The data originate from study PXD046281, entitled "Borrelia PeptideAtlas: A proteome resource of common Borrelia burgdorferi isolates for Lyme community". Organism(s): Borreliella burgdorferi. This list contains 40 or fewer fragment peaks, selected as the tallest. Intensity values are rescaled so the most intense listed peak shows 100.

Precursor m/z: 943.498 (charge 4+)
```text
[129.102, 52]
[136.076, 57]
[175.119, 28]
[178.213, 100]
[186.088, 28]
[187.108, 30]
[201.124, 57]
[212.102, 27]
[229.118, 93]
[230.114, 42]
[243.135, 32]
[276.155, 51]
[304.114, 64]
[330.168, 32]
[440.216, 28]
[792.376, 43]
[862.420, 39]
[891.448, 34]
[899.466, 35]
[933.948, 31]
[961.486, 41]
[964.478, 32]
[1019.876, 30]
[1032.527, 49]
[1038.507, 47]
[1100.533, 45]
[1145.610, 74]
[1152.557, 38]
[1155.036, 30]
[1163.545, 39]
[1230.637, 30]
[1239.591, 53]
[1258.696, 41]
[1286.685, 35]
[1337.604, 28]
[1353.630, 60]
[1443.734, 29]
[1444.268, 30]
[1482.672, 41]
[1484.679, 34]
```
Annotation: no ion series assigned
ID: unassigned
Measured neutral mass: 3769.963 Da